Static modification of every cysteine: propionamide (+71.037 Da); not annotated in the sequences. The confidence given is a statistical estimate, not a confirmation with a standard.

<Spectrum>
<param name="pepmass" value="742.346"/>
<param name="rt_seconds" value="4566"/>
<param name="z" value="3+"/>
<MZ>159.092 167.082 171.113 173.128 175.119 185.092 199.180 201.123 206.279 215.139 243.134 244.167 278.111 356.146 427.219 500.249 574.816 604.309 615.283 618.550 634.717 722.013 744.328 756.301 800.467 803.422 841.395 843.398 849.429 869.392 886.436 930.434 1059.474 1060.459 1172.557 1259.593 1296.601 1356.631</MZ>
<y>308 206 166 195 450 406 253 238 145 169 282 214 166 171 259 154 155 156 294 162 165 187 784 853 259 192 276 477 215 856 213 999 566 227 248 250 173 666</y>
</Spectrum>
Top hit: GNHDAFNIPSLESVENYYR
ID confidence: 99%
Formula: C98H141N27O33
Calculated monoisotopic mass: 2224.0185 Da
Matched intensity: 71%
Matched peaks:
m/z 930.434: y(7)
m/z 869.392: b(8)
m/z 756.301: b(7)
m/z 744.328: y(5)
m/z 1356.631: y(11)
m/z 1059.474: y(8)
m/z 843.398: y(6)
m/z 175.119: y(1)
m/z 185.092: internal-PS
m/z 615.283: y(4)
m/z 243.134: internal-LE
m/z 841.395: a(8)
m/z 427.219: internal-PSLE
m/z 1259.593: y(10)
m/z 1172.557: y(9)
m/z 201.123: internal-SL
m/z 167.082: internal-PS-H2O
m/z 173.128: internal-SL-CO
m/z 215.139: internal-LE-CO
m/z 278.111: internal-NY

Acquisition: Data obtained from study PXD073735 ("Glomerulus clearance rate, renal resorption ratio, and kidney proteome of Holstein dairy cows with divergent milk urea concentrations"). Organism of origin: Bos taurus. Recorded for this sample: strain: German Holstein; material: kidney cortex and medulla; medium: total mixed ration, 15% crude protein. The proteins underwent trypsin digestion. The instrument in this experiment was Q Exactive HF.